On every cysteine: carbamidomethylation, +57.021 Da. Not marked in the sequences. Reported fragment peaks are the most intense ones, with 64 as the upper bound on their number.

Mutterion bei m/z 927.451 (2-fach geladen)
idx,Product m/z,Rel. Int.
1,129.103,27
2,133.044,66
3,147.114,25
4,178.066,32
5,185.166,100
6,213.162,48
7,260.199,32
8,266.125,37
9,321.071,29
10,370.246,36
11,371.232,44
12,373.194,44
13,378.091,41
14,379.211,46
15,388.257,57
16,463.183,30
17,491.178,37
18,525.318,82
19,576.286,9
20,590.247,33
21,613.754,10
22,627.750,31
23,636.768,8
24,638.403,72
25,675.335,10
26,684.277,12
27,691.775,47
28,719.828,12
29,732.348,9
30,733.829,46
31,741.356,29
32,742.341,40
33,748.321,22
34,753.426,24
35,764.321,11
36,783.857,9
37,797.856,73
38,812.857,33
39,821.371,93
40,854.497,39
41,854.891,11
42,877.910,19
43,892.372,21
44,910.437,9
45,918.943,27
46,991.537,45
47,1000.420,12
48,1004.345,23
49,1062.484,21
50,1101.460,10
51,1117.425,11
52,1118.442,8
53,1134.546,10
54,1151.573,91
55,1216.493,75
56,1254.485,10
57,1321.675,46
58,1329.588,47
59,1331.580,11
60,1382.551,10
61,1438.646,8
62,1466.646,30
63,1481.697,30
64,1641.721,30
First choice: VICCGICHTDIHQIK
Conf.: confident, 99%
Mods: only the fixed ones; Formula: C77H128N24O23S3; Monoisotopic mass: 1852.8746 Da; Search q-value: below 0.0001; Neutral mass: 1852.887 Da
Assignments:
* 147.114 = y1+
* 260.199 = y2+
* 388.257 = y3+
* 525.318 = y4+
* 638.403 = y5+
* 753.426 = y6+
* 991.537 = y8+
* 1151.573 = y9+
* 576.286 = y9++
* 1321.675 = y11+
* 1481.697 = y12+
* 741.356 = y12++
* 1641.721 = y13+
* 821.371 = y13++
* 877.910 = y14++
* 213.162 = b2+
* 373.194 = b3+
* 590.247 = b5+
* 1000.420 = b8+
* 1101.460 = b9+
* 1216.493 = b10+
* 1329.588 = b11+
* 1466.646 = b12+
* 733.829 = b12++
* 797.856 = b13++
* 129.103 = y1-H2O+
* 370.246 = y3-H2O+
* 371.232 = y3-NH3+
* 1134.546 = y9-NH3+
* 732.348 = y12-H2O++
* 812.857 = y13-NH3++
* 185.166 = a2+
* 1438.646 = a12+
* 918.943 = prec-NH3++
* 266.125 = int HQ
* 321.071 = int CC
* 378.091 = int CCG
* 379.211 = int IHQ
* 491.178 = int ICCG
* 133.044 = immonium C(cam)

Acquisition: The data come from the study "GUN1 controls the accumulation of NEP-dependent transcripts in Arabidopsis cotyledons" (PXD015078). Species of origin: Arabidopsis thaliana. Proteolytic enzyme: trypsin. Source instrument: Q Exactive.